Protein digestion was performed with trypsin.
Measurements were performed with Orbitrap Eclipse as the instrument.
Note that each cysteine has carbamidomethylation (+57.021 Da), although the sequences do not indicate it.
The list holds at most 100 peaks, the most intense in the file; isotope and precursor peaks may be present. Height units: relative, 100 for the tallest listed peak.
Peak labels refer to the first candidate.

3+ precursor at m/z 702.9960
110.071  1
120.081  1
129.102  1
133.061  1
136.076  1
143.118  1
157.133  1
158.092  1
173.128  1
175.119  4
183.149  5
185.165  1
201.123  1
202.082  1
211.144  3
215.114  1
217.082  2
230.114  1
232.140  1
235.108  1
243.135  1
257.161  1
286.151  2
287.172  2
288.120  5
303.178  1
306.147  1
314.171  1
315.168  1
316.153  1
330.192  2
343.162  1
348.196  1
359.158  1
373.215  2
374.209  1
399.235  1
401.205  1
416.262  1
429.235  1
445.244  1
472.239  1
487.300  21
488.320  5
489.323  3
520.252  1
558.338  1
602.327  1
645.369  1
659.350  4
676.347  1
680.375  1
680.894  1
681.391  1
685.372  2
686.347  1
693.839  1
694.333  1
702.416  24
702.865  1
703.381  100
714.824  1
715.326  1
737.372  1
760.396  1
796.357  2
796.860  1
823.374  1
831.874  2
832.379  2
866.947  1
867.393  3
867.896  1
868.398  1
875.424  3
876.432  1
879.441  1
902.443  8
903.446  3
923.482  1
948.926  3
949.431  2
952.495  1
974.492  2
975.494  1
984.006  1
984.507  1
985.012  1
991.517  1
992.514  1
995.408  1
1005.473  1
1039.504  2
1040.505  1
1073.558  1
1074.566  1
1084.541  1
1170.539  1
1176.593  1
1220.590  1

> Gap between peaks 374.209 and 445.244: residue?
The gap comes to 71.035. The residue that fits is alanine (A), residue mass 71.037.

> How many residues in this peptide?
18 residues in total.

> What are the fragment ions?
y1 (175.119), y5 (676.347), y7 (902.443), y8 (1039.504), y8^2 (520.252), y9 (1170.539), y12^2 (714.824), y13^2 (796.357), y14^2 (831.874), y15^2 (867.393), y16^2 (948.926), y17^2 (1005.473), b2 (211.144), b3 (374.209), b4 (445.244), y1-NH3 (158.092), y2-H2O (286.151), y3-H2O (399.235), a2 (183.149), int(YAA) (306.147), immonium H (110.071), immonium Y (136.076), y12^2 13C (715.326), y13^2 13C (796.860), y14^2 13C (832.379), y15^2 13C (867.896), y15^2 13C2 (868.398), y7 13C (903.446), y16^2 13C (949.431), y8 13C (1040.505)

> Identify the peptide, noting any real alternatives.
PLYAAYGSNMHPEQMLER 99%
Probably mixed in: SGGIVTQEAPIHVSNVM[Oxidation]VVDSDGKPTR/4 at m/z 703.11, with b3 (202.082), b4 (315.168), y5 (558.338), y7 (760.396), y8 (875.424), y9 (974.492), y10 (1073.558), y11 (1220.590)